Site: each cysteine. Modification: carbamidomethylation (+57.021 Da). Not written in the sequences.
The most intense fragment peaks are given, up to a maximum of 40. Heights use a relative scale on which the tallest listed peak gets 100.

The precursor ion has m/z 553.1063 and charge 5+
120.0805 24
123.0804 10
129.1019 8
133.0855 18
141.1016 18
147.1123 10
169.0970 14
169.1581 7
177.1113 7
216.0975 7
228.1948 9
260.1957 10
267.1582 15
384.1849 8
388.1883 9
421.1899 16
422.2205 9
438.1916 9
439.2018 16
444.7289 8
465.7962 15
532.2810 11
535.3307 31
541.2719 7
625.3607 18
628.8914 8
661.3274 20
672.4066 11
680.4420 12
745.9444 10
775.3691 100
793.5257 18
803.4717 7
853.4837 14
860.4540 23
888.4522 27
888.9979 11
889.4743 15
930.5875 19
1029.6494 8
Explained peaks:
imm F	120.0805
y1-H2O	129.1019
PA-CO internal	141.1016
y1	147.1123
PA internal	169.0970
TN internal	216.0975
y2	260.1957
PATN internal	384.1849
b6²⁺	388.1883
b7²⁺	444.7289
y8²⁺	465.7962
b4	532.2810
y17³⁺	625.3607
y11²⁺	628.8914
b5	661.3274
y12²⁺	672.4066
y6	680.4420
y13²⁺	745.9444
b6	775.3691
y7	793.5257
y15²⁺	853.4837
a7	860.4540
b7	888.4522
y16²⁺	888.9979
y8	930.5875
y9	1029.6494
Interpretation: FRDLENLPATNFSNLVHLVAHLLK - 99%
PTMs: none
Elemental formula: C127H201N35O34
Calculated monoisotopic mass: 2760.5075 Da
Matched intensity: 71%
Bonds covered: 15 of 23
Precursor neutral mass: 2760.495 Da

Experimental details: Taxonomy: Homo sapiens. Conditions of this sample: run type: fraction series; strain: HEK293; material: cells; dose: 1 mg peptide; fraction: 04. Proteins were subjected to digestion with trypsin. Acquired with HCD fragmentation.